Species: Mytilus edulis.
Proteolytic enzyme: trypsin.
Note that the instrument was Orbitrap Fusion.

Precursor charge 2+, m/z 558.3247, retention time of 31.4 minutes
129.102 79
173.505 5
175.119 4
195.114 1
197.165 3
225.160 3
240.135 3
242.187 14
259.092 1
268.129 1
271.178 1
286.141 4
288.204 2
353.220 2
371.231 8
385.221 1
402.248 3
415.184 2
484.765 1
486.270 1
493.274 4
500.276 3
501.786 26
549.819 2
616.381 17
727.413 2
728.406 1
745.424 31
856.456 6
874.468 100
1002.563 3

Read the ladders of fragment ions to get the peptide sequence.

The precursor at m/z 558.3247 with charge 2+ has a neutral mass of 1114.635 Da.

We read the y series from the C-terminus, starting from water plus a proton (19.018):
y1 175.119: +156.101 = R
y2 288.204: +113.085 = L/I
y3 402.248: +114.044 = N
y5 616.381: +214.133 = perhaps L/I + T (order unknown)
y6 745.424: +129.043 = E
y7 874.468: +129.044 = E
y8 1002.563: +128.095 = K
MH+ exceeds the last y ion by 113.08, corresponding to L/I

b series read N-terminus first; origin at a proton (1.007):
b2 242.187: +241.180 = perhaps K + L/I (order unknown)
b3 371.231: +129.044 = E
b4 500.276: +129.045 = E

From these steps alone: LKEE[214.133]NLR. Mass does not tell L from I, so L stands for either.

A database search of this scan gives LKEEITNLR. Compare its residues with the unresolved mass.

- IT: calculated 214.132, observed 214.133
Total: 1114.635 Da calculated, 1114.635 Da from the precursor.

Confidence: firm, 99%
Fragment assignments:
y1	175.12
y2	288.20
y3	402.25
y5	616.38
y6	745.42
y7	874.47
y8	1002.56
y8 2+	501.79
b2	242.19
b3	371.23
b4	500.28
y2-NH3	271.18
y3-NH3	385.22
y4-NH3	486.27
y6-H2O	727.41
y7-H2O	856.46
y8-NH3 2+	493.27
b2-NH3	225.16
b3-H2O	353.22
parent-NH3 2+	549.82
internal EE	259.09